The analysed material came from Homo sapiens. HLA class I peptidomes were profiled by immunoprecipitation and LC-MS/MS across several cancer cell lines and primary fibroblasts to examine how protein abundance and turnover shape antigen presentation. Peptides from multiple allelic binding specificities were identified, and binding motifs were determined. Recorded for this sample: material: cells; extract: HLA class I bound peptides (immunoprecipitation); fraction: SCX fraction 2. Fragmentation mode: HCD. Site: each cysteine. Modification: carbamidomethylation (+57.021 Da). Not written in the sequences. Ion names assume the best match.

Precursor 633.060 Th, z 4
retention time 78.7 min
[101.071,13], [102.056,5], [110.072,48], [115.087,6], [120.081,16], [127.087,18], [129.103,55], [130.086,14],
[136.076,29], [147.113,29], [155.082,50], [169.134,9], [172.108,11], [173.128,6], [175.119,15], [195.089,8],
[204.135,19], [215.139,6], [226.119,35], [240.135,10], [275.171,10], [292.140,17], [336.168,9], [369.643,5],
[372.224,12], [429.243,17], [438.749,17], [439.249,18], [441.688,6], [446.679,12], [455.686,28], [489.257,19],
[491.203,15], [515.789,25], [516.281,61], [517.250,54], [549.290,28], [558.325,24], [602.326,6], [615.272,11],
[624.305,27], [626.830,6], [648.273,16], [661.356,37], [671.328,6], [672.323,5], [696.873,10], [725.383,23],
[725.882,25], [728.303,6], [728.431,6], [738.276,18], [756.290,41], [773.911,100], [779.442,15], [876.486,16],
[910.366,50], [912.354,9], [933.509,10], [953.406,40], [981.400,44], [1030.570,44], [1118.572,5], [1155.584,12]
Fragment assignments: 147.11: y1, 204.14: y2, 275.17: y3, 372.22: y4, 429.24: y5, 779.44: y9, 876.49: y10, 438.75: y10 2+, 933.51: y11, 1030.57: y12, 515.79: y12 2+, 661.36: y15 2+, 696.87: y16 2+, 725.38: y17 2+, 773.91: y18 2+, 516.28: y18 3+, 129.10: y1-H2O, 130.09: y1-NH3, 226.12: int. PGA, 292.14: int. PGH, 517.25: int. PGAPGH, 102.06: immonium E, 110.07: immonium H, 439.25: y10 2+ isotope, 725.88: y17 2+ isotope
Match: (+42.01)-DRGENGSPGAPGAPGHPGPPGPVGPAGK, high, 90%
Formula: C108H165N35O36
Theoretical neutral mass: 2528.2156 Da
Bond coverage: 13 of 27
Protein: Collagen alpha-1(III) chain (COL3A1, P02461)
Protein positions: 1033-1060